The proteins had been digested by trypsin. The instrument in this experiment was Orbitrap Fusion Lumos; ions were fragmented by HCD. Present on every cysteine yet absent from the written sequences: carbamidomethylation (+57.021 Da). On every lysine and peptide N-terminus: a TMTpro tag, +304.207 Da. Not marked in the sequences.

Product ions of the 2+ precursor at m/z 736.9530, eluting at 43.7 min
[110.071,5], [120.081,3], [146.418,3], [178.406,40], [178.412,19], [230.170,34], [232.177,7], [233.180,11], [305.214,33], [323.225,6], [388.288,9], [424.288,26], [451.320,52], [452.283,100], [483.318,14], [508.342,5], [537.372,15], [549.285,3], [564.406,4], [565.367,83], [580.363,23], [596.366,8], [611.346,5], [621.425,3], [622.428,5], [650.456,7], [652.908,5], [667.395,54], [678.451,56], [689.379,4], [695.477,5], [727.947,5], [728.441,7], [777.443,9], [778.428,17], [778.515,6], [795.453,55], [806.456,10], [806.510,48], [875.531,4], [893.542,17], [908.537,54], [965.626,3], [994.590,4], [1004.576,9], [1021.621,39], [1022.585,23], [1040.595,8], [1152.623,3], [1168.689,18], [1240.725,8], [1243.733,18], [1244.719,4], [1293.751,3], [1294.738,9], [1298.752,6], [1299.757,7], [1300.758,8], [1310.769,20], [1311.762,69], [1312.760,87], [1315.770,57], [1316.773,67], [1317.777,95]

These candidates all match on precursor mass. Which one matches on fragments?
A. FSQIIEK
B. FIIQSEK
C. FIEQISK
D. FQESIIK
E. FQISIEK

B, that is, FIIQSEK.

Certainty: 0.99
Matched peaks:
  120.08 imm F
  305.21 tag ion
  424.29 a1
  451.32 y1
  452.28 b1
  537.37 a2
  565.37 b2
  580.36 y2
  650.46 a3
  667.40 y3
  678.45 b3
  727.95 precursor-H2O++
  728.44 precursor-NH3++
  777.44 y4-H2O
  778.43 y4-NH3
  778.52 a4
  795.45 y4
  806.51 b4
  875.53 b5-H2O
  893.54 b5
  908.54 y5
  994.59 a6
  1004.58 b6-H2O
  1021.62 y6
  1022.59 b6